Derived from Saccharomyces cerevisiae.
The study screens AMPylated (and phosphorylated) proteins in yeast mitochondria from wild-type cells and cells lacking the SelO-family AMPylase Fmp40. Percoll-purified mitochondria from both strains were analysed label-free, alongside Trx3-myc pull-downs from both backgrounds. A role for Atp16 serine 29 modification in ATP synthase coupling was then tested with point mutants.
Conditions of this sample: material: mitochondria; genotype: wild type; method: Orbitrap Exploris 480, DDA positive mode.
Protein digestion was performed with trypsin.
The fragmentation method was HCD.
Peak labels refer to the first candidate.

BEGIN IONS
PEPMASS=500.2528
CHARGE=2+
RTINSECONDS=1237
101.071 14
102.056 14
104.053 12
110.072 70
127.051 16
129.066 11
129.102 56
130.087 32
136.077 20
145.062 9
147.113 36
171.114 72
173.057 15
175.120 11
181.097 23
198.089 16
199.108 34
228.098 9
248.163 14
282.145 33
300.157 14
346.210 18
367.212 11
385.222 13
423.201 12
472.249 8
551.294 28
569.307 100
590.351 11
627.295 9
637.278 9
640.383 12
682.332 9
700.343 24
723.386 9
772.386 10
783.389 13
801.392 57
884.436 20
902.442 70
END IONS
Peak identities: 104.053 (imm. M) | 110.072 (imm. H) | 129.102 (y1-H2O) | 130.087 (y1-NH3) | 147.113 (y1) | 171.114 (a2) | 181.097 (b2-H2O) | 199.108 (b2) | 248.163 (y2) | 282.145 (b3-H2O) | 300.157 (b3) | 367.212 (y3-H2O) | 385.222 (y3) | 423.201 (int PSHT) | 472.249 (y4) | 551.294 (y5-H2O) | 569.307 (y5) | 682.332 (y6-H2O) | 700.343 (y6) | 783.389 (y7-H2O) | 801.392 (y7) | 884.436 (y8-H2O) | 902.442 (y8)
Sequences that fit:
* PTTMPSHTK, probability 99%
PTMs: none; Calculated mass: 998.4855 Da; Error: +5.5 ppm; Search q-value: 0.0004; From protein: Mitochondrial inner membrane i-AAA protease supercomplex subunit MGR1 (MGR1, P25573); Residues: 386-394; Observed mass: 998.491 Da